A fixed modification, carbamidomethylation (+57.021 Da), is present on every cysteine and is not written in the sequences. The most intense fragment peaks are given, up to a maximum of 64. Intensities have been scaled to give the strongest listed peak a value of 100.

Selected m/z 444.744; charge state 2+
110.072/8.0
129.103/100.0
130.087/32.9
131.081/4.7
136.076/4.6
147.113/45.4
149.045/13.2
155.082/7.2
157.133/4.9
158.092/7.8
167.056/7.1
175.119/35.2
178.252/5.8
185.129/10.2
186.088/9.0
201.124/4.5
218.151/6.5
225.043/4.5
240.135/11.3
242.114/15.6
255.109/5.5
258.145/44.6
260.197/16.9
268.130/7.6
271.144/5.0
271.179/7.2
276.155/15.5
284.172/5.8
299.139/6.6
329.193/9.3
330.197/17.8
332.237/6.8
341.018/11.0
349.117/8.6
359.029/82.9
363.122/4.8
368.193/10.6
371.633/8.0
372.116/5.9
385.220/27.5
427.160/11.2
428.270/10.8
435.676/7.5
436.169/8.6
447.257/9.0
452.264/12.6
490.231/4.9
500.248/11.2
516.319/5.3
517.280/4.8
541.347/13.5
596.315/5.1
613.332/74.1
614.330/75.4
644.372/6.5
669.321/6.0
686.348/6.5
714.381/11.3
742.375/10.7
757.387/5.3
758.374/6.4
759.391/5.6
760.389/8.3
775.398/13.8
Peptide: IDRLDEK (secure, 99%)
Calculated monoisotopic mass: 887.4712 Da | Matched intensity: 42% | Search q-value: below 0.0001 | Order not fixed by the main ion series: D2-R3, L4-D5
Ion assignments: 129.103 is y1-H2O, 613.332 is b5, 147.113 is y1, 258.145 is y2-H2O, 130.087 is y1-NH3, 385.220 is b3, 276.155 is y2, 775.398 is y6, 714.381 is a6, 500.248 is DRLD internal, 742.375 is b6, 368.193 is b3-NH3, 758.374 is y6-NH3, 757.387 is y6-H2O, 201.124 is a2

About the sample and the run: The sample was sourced from Moorella thermoacetica ATCC 39073. The protease here was trypsin. Instrument and fragmentation method: Orbitrap Fusion Lumos, HCD.